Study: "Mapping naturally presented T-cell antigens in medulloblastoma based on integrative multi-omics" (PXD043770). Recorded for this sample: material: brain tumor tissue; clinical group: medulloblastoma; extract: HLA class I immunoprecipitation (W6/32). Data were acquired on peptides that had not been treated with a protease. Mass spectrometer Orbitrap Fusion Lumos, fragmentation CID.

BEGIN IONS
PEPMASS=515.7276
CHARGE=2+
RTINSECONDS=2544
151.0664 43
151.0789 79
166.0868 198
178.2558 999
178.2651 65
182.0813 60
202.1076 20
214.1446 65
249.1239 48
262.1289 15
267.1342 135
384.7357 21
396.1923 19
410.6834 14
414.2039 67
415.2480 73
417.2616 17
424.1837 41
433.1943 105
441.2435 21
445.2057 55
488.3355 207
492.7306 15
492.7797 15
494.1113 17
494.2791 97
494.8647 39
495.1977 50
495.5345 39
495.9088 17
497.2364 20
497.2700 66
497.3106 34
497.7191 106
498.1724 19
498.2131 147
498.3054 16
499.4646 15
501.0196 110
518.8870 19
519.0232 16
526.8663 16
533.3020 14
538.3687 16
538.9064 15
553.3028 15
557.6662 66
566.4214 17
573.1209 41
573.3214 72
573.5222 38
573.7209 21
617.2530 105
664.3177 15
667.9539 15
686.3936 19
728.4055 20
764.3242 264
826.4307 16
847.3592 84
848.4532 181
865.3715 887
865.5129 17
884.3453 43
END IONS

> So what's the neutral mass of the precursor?
It is 1029.441 Da, since (m/z − 1.00728) × 2 gives that value.

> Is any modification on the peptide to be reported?
The answer is no.

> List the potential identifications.
KSNDGDFTF (confidence 98%)

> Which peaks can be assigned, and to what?
865.3715 -> b8, 764.3242 -> b7, 166.0868 -> y1, 267.1342 -> y2, 617.2530 -> b6, 433.1943 -> b8++, 847.3592 -> b8-H2O, 414.2039 -> y3, 445.2057 -> b4, 249.1239 -> y2-H2O, 884.3453 -> y8-H2O, 424.1837 -> b8-H2O++, 396.1923 -> y3-H2O

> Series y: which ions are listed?
y1, y2 and y3.

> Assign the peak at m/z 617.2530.
It is b6 at m/z 617.2530: the first 6 residues (KSNDGD), charge 1+.

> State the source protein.
E3 SUMO-protein ligase RanBP2 (RANBP2, P49792), residues 1038 to 1046.

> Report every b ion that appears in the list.
b4, b6, b7 and b8.